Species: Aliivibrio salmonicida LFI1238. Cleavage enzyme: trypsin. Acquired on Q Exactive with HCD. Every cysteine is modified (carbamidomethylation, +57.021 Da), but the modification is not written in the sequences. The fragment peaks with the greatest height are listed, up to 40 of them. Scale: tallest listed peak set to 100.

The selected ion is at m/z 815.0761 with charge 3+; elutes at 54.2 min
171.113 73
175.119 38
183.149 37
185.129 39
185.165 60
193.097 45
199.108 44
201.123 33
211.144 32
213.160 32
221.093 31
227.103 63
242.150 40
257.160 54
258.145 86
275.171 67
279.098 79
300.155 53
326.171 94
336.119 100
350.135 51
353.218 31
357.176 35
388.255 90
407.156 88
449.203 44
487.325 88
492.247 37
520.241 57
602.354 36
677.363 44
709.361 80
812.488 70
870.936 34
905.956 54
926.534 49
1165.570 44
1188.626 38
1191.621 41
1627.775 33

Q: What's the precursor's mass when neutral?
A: 2442.206 Da, which is the difference m/z − 1.00728 multiplied by 3.

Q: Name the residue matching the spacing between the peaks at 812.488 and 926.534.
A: A residue mass of 114.043, that of asparagine (N), matches the observed gap of 114.046.

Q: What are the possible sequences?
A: IGYDAIALGN[+0.9840]HEFDNPLDVLQK (confidence 90%)

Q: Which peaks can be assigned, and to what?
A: b2 (171.113) | internal-ALG (242.150) | y2-H2O (257.160) | y2-NH3 (258.145) | y2 (275.171) | internal-DAI (300.155) | internal-PLD (326.171) | internal-GYD (336.119) | internal-YDA (350.135) | internal-ALGN[+0.9840] (357.176) | y3 (388.255) | internal-GYDA (407.156) | b4 (449.203) | y4 (487.325) | a5 (492.247) | b5 (520.241) | y5 (602.354) | y7 (812.488) | y16²⁺ (905.956) | y8 (926.534) | y21²⁺ (1165.570) | y10 (1188.626)

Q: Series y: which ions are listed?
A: y2, y3, y4, y5, y7, y8, y10, y16 and y21.